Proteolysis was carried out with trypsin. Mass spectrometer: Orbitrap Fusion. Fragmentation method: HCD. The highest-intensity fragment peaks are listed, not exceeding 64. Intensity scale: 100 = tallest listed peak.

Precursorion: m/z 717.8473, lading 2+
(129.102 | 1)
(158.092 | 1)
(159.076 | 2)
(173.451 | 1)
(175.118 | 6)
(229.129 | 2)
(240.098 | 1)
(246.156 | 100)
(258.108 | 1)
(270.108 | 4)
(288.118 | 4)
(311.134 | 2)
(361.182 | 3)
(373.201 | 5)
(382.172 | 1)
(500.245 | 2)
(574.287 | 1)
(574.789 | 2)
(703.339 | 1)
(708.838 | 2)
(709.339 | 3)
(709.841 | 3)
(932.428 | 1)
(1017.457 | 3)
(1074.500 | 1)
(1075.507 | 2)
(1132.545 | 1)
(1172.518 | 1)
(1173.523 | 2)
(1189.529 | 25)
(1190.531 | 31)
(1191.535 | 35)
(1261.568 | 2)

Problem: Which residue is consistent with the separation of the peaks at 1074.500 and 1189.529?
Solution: Here the gap is 115.029, a match for aspartate (D) with its residue mass of 115.027.

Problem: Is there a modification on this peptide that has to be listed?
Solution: No, none.

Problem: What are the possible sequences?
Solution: ASEISSDRVEDAR, 99%

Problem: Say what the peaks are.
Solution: [(175.118, "y1"), (246.156, "y2"), (361.182, "y3"), (373.201, "y6^2+"), (574.287, "y10^2+"), (159.076, "b2"), (288.118, "b3"), (1074.500, "b10"), (1189.529, "b11"), (158.092, "y1-17"), (229.129, "y2-17"), (1017.457, "y9-17"), (270.108, "b3-18"), (708.838, "p-18^2+"), (500.245, "internal DRVE"), (574.789, "y10^2+ M+1"), (709.339, "p-18^2+ M+1"), (709.841, "p-18^2+ M+2"), (1075.507, "b10 M+1"), (1190.531, "b11 M+1"), (1191.535, "b11 M+2")]

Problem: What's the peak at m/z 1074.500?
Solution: m/z 1074.500 is labelled b10, which refers to the first 10 residues (ASEISSDRVE), charge 1+.

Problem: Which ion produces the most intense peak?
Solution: m/z 246.156, ion y2, the last 2 residues (AR), charge 1+.

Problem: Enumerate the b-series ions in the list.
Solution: b2, b3, b10 and b11.

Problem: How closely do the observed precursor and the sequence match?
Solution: Taking 717.8446 as the calculated m/z, the error equals +3.8 ppm.